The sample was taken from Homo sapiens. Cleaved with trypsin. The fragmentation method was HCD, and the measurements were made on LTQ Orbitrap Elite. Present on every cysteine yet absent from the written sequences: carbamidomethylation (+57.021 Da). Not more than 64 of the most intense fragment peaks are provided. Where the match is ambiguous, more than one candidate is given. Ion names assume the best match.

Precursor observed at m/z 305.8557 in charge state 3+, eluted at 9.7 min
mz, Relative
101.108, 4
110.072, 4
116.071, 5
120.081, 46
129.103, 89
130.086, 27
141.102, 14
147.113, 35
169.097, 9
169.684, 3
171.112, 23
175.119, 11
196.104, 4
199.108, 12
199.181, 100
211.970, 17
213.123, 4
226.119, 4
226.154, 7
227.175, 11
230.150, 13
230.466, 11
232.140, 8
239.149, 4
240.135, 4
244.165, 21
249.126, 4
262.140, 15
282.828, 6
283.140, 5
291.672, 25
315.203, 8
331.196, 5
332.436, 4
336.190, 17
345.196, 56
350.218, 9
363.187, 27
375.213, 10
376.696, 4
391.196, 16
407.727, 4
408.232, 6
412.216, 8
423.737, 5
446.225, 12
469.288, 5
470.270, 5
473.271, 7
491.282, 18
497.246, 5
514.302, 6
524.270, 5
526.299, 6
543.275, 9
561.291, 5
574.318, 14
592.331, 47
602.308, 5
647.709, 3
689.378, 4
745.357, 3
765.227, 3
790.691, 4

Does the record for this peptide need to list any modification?
The answer is no.

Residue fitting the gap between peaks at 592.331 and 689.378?
The observed gap, 97.047, agrees with the residue mass of proline (P), 97.053.

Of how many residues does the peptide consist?
A total of 8 residues.

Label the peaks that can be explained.
147.113,y(1)
262.140,y(2)
363.187,y(3)
491.282,y(4)
592.331,y(5)
689.378,y(6)
345.196,y(6)^2
230.466,y(6)^3
227.175,b(2)
129.103,y(1)-H2O
130.086,y(1)-NH3
473.271,y(4)-H2O
574.318,y(5)-H2O
336.190,y(6)-H2O^2
199.181,a(2)
171.112,internal-PT-CO
199.108,internal-PT
230.150,internal-TK
331.196,internal-TKT
446.225,internal-TKTD
543.275,internal-PTKTD
101.108,immonium K

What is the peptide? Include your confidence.
LIPTKTDK - secure